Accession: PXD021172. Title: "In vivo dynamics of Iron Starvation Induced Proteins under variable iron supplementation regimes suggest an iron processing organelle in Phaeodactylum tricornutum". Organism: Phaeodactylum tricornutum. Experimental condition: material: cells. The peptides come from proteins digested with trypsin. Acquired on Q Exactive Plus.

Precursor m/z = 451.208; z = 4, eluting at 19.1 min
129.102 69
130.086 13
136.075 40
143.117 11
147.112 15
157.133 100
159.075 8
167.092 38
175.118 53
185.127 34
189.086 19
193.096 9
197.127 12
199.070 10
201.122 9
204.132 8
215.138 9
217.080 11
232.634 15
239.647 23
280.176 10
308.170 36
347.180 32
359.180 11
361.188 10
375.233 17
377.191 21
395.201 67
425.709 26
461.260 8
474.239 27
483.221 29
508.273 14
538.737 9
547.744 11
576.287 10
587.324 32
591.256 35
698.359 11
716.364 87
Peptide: (cam)-HLSPESEDEQDFRR
Probability correct: 0.45
Close rivals: H(cam)LSPESEDEQDFRR, 0.30
Localization is not certain.
Measured neutral mass: 1800.803 Da
Annotated peaks for the leading candidate: y1 +R (175.118) | y3²⁺ +FR (239.647) | y5²⁺ +QD (361.188) | y6²⁺ +E (425.709) | y7²⁺ +D (483.221) | y8²⁺ +E (547.744) | y9²⁺ +S (591.256) | b2 +(cam)-HL (308.170) | b3 +S (395.201) | y3-NH3 (461.260) | y4-NH3 (576.287) | y8-H2O²⁺ (538.737) | b3-H2O (377.191) | b4-H2O (474.239) | a1 (167.092) | a2 (280.176) | internal ES-CO (189.086) | internal ES-H2O (199.070) | internal LS (201.122) | internal ES (217.080)